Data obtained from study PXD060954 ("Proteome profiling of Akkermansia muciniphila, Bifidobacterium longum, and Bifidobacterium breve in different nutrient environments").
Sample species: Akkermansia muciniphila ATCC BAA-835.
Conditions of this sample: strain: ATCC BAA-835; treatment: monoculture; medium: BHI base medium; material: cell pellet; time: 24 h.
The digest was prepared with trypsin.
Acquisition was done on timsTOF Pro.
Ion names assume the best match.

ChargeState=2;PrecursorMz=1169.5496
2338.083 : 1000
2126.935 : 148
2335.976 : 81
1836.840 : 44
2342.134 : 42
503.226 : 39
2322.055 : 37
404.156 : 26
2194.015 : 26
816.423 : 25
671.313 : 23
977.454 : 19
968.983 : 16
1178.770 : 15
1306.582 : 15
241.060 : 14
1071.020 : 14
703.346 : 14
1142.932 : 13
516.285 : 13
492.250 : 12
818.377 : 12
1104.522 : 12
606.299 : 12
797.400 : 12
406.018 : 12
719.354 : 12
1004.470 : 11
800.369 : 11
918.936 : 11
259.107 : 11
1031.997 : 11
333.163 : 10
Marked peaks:
m/z 492.25: y4
m/z 606.30: y6
m/z 2338.08: prec
Possible peptides: {"VIPNFM[Oxidation]IQGGDPTGTGMGGPGYR": "35%", "VIPNFMIQGGDPTGTGM[Oxidation]GGPGYR": "25%"}
Same sequence; the site is what is uncertain.
Precursor neutral mass: 2337.085 Da